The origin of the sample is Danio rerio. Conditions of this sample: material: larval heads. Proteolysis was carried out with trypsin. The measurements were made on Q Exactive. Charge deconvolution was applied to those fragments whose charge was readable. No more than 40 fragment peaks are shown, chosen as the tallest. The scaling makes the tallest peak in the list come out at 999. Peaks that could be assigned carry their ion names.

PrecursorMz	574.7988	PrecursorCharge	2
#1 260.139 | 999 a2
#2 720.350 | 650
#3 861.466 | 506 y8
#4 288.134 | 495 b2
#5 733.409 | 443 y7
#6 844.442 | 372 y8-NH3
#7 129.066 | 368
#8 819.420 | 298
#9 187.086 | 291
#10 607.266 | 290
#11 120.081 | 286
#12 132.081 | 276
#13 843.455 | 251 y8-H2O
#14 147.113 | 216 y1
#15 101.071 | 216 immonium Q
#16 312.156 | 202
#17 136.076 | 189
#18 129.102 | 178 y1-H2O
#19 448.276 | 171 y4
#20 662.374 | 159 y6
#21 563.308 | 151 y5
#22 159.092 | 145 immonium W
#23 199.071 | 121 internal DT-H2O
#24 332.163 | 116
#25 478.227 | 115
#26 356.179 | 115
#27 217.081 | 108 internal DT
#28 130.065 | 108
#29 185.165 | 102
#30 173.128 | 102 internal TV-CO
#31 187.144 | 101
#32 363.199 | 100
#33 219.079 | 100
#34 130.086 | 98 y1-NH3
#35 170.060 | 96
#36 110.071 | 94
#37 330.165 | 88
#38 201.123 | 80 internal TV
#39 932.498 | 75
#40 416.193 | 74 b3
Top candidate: TWQAVDTTVK
Reliability: 0.99
Calculated mass: 1147.5873 Da | Intensity explained: 55% | Cleavages seen: 6 of 9 | Species: Danio rerio | Measured neutral mass: 1147.583 Da | Residues whose order the peaks leave open: T1-W2, T7-V9